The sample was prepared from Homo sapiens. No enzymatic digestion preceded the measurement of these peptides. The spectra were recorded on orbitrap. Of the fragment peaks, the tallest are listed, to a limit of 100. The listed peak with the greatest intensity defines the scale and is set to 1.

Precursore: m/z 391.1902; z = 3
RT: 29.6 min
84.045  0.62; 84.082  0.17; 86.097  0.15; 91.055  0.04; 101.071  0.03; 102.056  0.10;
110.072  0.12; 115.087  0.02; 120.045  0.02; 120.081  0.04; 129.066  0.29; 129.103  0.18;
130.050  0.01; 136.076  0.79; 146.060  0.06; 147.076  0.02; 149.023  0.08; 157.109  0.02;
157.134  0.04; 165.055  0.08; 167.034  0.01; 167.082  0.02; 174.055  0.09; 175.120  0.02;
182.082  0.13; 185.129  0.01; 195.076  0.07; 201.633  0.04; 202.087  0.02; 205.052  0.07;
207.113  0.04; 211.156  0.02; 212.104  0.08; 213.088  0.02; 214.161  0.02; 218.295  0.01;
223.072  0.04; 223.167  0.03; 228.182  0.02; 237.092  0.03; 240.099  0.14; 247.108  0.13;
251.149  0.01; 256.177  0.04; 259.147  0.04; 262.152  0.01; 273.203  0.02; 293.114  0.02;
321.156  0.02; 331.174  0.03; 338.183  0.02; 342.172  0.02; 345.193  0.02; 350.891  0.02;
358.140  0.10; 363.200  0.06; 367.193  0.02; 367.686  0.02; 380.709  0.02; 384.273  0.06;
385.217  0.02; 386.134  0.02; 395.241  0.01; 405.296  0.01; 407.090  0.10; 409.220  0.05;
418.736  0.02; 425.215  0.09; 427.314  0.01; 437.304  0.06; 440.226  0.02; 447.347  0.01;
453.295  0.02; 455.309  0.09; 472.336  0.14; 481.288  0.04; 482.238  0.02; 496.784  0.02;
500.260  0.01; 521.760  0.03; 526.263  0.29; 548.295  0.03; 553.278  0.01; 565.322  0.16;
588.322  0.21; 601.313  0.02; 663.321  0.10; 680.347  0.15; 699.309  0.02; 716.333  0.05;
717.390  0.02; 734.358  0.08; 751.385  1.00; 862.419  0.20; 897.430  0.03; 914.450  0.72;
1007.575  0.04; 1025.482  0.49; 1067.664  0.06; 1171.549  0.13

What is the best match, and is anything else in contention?
EQYADRARY
Match confidence: 0.99

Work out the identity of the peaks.
- y1 +Y, 182.082
- y2 +R, 338.183
- y3 +A, 409.220
- y4 +R, 565.322
- y5 +D, 680.347
- y6 +A, 751.385
- y7 +Y, 914.450
- y8++ +Q, 521.760
- y2-NH3, 321.156
- y4-NH3, 548.295
- y5-NH3, 663.321
- y6-NH3, 734.358
- y6-H2O++, 367.193
- y6-NH3++, 367.686
- y7-NH3, 897.430
- y8-NH3, 1025.482
- b2-H2O, 240.099
- a1, 102.056
- prec, 1171.549
- imm E-H2O, 84.045
- imm Q, 101.071
- imm Y, 136.076